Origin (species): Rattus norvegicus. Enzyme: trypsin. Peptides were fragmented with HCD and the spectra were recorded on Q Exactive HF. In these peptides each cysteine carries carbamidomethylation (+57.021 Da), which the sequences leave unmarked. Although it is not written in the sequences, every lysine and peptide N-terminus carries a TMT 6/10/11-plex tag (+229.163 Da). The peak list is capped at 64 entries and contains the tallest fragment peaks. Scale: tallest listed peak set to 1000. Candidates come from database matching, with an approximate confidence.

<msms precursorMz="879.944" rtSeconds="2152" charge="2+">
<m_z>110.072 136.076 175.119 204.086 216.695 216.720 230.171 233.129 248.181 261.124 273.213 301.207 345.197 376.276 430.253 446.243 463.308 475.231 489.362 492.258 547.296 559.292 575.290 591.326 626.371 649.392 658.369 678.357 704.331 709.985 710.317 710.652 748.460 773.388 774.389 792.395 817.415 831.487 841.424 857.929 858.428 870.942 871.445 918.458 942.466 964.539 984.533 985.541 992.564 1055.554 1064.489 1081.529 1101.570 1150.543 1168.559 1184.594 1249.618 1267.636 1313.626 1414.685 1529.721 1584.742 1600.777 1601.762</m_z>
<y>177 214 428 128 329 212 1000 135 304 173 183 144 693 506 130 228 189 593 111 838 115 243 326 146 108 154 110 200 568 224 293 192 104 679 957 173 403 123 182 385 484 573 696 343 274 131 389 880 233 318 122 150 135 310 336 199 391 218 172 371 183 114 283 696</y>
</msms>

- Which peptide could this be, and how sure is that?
  DTEELTYSVPYGR [0.99]

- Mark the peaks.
  tag ion 230.171 | y4 492.258 | precursor-H2O^2 M+1 871.445 | b1 345.197 | y4-NH3 475.231 | precursor-H2O^2 870.942 | b4 704.331 | y1 175.119 | b5 817.415 | b9-H2O 1249.618 | y12 1414.685 | b6 918.458 | b8 1168.559 | b3 575.290 | y9 1055.554 | b8-H2O 1150.543 | y8 942.466 | b2 446.243 | b9 1267.636 | Y immonium 136.076 | y6 678.357 | y10 1184.594 | y7 841.424 | internal-PY 261.124 | y11 1313.626 | b7 1081.529 | y5 591.326 | internal-PY-CO 233.129 | a3 547.296
Another precursor seems to contribute: AEEVDPNFYSK (2+), giving y1 376.276 | b2 430.253 | y2 463.308 | b3 559.292 | y3 626.371 | b5 773.388 | y6 984.533